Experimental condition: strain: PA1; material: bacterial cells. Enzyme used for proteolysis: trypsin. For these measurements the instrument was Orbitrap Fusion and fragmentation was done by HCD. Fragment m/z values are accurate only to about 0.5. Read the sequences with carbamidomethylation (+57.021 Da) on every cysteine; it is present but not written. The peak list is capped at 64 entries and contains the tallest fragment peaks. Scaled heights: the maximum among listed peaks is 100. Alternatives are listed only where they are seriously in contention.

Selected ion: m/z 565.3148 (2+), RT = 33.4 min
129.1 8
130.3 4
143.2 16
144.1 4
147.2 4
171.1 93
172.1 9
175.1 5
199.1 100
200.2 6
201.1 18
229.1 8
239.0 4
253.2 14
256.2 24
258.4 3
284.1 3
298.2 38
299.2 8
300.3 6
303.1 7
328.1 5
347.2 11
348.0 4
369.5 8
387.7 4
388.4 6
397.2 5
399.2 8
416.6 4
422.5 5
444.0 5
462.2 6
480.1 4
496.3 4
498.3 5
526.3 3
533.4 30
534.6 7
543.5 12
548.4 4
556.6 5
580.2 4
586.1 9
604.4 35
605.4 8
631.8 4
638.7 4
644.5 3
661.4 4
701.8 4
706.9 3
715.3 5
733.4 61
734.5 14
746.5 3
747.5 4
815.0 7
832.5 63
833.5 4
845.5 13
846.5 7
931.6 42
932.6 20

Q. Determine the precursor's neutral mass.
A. The m/z less the proton mass (1.00728), all multiplied by 2, is 1128.615 Da.

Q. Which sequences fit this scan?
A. VVVVEAADTAR, probability 0.99

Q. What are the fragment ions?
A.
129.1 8 unassigned
130.3 4 unassigned
143.2 16 unassigned
144.1 4 unassigned
147.2 4 unassigned
171.1 93 a2
172.1 9 unassigned
175.1 5 y1
199.1 100 b2
200.2 6 unassigned
201.1 18 unassigned
229.1 8 y2-NH3
239.0 4 unassigned
253.2 14 unassigned
256.2 24 unassigned
258.4 3 unassigned
284.1 3 unassigned
298.2 38 b3
299.2 8 unassigned
300.3 6 unassigned
303.1 7 unassigned
328.1 5 unassigned
347.2 11 y3
348.0 4 unassigned
369.5 8 a4
387.7 4 unassigned
388.4 6 unassigned
397.2 5 b4
399.2 8 unassigned
416.6 4 unassigned
422.5 5 unassigned
444.0 5 unassigned
462.2 6 y4
480.1 4 unassigned
496.3 4 unassigned
498.3 5 unassigned
526.3 3 b5
533.4 30 y5
534.6 7 unassigned
543.5 12 unassigned
548.4 4 unassigned
556.6 5 unassigned
580.2 4 unassigned
586.1 9 unassigned
604.4 35 y6
605.4 8 y6 isotope
631.8 4 unassigned
638.7 4 unassigned
644.5 3 unassigned
661.4 4 unassigned
701.8 4 unassigned
706.9 3 unassigned
715.3 5 y7-H2O
733.4 61 y7
734.5 14 y7 isotope
746.5 3 unassigned
747.5 4 unassigned
815.0 7 unassigned
832.5 63 y8
833.5 4 y8 isotope
845.5 13 unassigned
846.5 7 unassigned
931.6 42 y9
932.6 20 y9 isotope

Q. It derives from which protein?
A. ABC transporter, ATPase putative sulfate/thiosulfate transporter (cysA, A0A1P8QKU1), residues 319 to 329; the same sequence is also encoded elsewhere (other genes: 1).

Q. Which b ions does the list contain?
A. b2, b3, b4 and b5.